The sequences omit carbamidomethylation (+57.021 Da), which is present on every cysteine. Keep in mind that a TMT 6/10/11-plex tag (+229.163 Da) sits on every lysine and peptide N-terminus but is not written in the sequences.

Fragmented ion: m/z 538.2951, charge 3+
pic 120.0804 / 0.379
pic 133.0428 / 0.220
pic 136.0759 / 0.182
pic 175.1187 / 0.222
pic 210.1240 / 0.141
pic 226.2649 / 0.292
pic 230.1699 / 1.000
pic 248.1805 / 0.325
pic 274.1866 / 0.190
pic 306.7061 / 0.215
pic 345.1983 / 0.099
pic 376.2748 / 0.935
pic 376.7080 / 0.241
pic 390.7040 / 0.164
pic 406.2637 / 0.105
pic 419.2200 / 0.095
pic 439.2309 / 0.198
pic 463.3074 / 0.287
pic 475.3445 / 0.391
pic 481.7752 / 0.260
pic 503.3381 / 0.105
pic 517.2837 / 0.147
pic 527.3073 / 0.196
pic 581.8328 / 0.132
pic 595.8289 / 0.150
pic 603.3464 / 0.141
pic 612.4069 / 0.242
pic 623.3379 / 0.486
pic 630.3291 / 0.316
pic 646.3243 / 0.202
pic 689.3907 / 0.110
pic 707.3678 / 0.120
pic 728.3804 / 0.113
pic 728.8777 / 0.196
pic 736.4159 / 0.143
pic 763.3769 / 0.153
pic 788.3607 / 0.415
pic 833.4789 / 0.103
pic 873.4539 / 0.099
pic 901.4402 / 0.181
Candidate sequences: {"RFSCPLCSK": "99%"}
Chemical formula: C64[13C]8H119N17[15N]2O18S2
Monoisotopic mass: 1611.8631 Da
Precursor mass error: +0.2 ppm
Backbone bonds with an ion: 5 of 8
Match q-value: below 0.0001
Protein's organism: Homo sapiens
Measured neutral mass: 1611.863 Da
Residues whose order the peaks leave open: R1-C4
What each peak is: 120.0804 [Imm-F], 133.0428 [Imm-C(cam)], 230.1699 [cleaved tag], 376.2748 [y1+], 390.7040 [b4++], 439.2309 [b5++], 463.3074 [y2+], 603.3464 [b3-NH3+], 623.3379 [y3+], 736.4159 [y4+], 763.3769 [b4-NH3+], 833.4789 [y5+]

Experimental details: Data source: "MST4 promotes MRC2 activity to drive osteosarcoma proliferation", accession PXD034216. Origin (species): Homo sapiens. Sample details: strain: SaOS-2; material: osteosarcoma cells; tmt mix: MST4 overexpression and empty vector control, three replicates each. The protease here was trypsin. These are HCD spectra acquired on Orbitrap Fusion.